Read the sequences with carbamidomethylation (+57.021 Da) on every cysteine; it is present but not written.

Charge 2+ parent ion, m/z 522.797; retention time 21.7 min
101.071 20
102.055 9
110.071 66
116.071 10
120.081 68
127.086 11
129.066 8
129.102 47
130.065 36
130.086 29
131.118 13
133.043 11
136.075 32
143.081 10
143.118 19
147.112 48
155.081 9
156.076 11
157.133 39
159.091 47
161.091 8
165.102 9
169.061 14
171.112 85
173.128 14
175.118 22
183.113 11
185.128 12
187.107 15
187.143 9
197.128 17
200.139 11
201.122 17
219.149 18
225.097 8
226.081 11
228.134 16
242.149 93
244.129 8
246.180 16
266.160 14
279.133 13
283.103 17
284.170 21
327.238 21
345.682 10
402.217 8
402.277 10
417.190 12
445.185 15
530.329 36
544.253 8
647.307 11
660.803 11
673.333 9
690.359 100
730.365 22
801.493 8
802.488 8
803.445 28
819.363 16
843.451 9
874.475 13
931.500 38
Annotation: {"y1 +K": 147.112, "y2 +V": 246.180, "y6": 530.329, "y7 +C": 690.359, "y7²⁺": 345.682, "y8 +I": 803.445, "y9 +A": 874.475, "y10 +G": 931.500, "b2 +LG": 171.112, "b3 +A": 242.149, "y1-H2O": 129.102, "y1-NH3": 130.086, "y3-H2O": 327.238, "y7-NH3": 673.333, "a2": 143.118, "internal AGV": 228.134, "immonium C(cam)": 133.043}
Possible identities:
1) LGAICGAGVVK (confidence 99%)
Chemical formula: C45H81N13O13S | Theoretical neutral mass: 1043.5798 Da | Explained intensity: 44% | Backbone bonds with an ion: 7 of 10 | Observed mass: 1043.579 Da | Cleavage: one end was not made by the enzyme

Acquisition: The sample originates from Arabidopsis thaliana. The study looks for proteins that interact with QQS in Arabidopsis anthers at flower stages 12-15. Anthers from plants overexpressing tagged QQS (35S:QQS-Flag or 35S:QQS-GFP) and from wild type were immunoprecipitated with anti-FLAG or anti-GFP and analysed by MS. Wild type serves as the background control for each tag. Recorded for this sample: material: anthers; time: flower stage 12-15; genotype: QQS overexpression (35S:QQS-GFP); extract: anti-GFP immunoprecipitation. Proteins were proteolysed with trypsin. Instrument: LTQ (fragmentation by HCD).